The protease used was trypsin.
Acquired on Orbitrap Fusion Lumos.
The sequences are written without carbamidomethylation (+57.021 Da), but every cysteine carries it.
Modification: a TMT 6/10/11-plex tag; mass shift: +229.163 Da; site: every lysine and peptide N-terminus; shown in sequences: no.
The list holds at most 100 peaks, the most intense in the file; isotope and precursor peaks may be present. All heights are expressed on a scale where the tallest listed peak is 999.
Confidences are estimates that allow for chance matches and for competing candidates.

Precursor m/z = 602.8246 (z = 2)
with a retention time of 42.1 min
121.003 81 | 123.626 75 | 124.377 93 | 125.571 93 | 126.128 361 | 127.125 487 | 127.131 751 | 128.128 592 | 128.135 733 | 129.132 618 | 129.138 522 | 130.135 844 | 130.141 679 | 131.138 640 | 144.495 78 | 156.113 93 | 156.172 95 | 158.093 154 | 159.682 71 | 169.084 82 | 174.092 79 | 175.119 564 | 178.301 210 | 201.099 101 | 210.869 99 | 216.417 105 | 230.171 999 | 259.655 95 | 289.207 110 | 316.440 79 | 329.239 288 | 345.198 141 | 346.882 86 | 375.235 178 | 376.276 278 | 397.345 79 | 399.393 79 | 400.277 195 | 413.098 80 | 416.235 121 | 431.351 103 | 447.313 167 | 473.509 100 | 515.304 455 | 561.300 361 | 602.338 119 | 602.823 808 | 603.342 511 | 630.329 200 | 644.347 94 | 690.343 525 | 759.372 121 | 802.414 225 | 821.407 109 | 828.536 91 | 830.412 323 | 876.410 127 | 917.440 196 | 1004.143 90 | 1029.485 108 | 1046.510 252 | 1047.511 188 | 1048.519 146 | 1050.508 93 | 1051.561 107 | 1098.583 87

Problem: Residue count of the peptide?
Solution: A total of 9 residues.

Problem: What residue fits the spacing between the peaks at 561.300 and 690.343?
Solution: The difference is 129.043, which corresponds to glutamate (E), residue mass 129.043.

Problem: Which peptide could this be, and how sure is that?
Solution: VADEGESLR (almost certain)

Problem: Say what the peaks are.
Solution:
  126.128 reporter
  127.125 reporter
  127.131 reporter
  128.128 reporter
  128.135 reporter
  129.132 reporter
  129.138 reporter
  130.135 reporter
  130.141 reporter
  131.138 reporter
  158.093 y1-NH3
  175.119 y1
  230.171 whole tag
  329.239 b1
  375.235 y3
  400.277 b2
  515.304 b3
  561.300 y5
  602.823 prec++
  644.347 b4
  690.343 y6
  802.414 a6
  830.412 b6
  876.410 y8
  917.440 b7